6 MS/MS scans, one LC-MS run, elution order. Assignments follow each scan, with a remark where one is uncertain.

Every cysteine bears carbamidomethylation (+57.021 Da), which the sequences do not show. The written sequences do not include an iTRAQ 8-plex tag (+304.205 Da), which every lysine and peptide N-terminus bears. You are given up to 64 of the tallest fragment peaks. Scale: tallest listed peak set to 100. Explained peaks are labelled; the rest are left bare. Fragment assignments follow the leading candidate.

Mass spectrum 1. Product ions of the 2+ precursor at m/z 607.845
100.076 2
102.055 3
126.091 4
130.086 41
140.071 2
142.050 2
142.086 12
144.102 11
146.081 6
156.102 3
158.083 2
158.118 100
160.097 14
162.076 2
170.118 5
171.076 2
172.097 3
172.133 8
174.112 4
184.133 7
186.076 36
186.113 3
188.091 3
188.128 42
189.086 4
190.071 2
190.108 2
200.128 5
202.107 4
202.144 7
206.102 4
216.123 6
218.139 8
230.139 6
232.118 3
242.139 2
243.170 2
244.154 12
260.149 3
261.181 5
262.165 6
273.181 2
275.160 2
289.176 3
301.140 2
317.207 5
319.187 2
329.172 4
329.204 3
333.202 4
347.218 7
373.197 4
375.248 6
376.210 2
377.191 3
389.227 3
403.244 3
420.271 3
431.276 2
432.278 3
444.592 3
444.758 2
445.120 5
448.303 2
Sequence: no confident match

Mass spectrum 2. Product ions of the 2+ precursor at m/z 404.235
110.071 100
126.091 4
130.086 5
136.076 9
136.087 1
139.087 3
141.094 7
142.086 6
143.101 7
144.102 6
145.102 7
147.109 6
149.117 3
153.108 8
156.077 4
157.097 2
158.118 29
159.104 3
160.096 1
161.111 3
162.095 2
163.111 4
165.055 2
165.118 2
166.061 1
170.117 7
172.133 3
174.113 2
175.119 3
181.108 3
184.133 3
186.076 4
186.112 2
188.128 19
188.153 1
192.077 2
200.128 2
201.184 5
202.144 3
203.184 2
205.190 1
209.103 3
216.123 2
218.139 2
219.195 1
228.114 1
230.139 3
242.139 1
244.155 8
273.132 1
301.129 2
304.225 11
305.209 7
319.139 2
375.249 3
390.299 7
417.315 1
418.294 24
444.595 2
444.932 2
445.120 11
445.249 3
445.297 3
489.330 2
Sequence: not identified

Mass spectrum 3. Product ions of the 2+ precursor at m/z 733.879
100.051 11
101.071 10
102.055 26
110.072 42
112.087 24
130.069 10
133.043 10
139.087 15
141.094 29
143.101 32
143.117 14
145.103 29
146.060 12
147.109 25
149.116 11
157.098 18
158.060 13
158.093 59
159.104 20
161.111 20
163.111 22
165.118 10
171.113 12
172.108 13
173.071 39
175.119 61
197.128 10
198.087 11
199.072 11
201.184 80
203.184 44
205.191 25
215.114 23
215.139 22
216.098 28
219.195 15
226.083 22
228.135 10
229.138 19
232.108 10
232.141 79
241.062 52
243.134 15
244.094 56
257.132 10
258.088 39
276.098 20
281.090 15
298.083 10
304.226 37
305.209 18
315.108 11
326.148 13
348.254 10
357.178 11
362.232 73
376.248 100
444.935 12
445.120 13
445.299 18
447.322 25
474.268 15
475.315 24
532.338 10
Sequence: no reliable match

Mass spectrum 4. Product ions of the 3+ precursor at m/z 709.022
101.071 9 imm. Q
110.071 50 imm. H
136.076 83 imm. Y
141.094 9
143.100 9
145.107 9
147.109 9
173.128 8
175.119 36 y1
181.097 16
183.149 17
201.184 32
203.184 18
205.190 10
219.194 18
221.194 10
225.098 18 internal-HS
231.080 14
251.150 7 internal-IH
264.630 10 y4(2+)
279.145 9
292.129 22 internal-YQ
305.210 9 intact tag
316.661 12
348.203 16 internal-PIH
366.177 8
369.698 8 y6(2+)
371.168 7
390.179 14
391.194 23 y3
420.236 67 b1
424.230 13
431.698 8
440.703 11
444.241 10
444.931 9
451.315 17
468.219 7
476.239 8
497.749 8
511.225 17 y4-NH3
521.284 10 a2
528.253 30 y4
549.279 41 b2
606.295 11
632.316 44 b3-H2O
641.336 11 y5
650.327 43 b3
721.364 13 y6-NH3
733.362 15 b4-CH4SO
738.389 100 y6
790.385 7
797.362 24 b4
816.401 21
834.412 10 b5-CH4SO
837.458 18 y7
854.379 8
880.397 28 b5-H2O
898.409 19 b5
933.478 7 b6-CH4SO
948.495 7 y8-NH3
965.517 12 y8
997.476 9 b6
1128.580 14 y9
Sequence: DETM[Oxidation]TVYQVPIHSER
ID confidence: near certain, 99%

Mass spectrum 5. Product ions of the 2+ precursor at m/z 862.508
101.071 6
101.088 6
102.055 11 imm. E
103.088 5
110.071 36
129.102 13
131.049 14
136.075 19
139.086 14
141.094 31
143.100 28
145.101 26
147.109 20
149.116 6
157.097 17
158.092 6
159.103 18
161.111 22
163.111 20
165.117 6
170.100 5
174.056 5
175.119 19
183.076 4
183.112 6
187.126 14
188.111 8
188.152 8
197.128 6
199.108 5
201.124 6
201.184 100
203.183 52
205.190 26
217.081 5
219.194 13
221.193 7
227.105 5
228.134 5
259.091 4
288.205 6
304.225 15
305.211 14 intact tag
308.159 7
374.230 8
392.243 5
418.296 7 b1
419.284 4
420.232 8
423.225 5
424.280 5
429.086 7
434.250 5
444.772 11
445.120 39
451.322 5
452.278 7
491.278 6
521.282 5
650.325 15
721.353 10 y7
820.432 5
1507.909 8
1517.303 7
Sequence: LVIIFIVM[Oxidation]GGRGE
ID confidence: toss-up, 60%

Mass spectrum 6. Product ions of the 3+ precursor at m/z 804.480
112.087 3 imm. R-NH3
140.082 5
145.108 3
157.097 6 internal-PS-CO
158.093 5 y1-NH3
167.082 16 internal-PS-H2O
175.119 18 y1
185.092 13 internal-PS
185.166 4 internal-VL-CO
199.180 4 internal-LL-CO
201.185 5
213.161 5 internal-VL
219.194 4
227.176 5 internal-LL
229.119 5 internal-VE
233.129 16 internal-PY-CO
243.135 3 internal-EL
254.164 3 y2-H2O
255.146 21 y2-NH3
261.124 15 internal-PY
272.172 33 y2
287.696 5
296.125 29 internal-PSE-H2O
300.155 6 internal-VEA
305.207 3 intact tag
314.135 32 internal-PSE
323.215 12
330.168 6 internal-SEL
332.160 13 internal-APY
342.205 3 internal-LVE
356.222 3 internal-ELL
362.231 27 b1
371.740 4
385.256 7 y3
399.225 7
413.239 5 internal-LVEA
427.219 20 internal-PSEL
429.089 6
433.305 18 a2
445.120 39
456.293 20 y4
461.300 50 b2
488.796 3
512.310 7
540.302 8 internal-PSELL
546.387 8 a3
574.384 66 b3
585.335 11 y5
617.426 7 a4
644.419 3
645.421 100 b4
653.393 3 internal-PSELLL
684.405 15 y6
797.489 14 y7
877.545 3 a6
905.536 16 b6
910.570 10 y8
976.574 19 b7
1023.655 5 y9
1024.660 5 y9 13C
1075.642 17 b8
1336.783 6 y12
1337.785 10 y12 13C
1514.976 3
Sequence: GVLAPYAVPSELLLVEAIPR
ID confidence: near certain, 99%

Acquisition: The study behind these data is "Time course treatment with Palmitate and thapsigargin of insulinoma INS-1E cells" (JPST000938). The origin of the sample is Rattus rattus. Sample details: material: INS-1E insulinoma cells; strain: INS-1E. The proteins had been digested by trypsin. Spectra were acquired by HCD fragmentation; the instrument was LTQ Orbitrap Velos.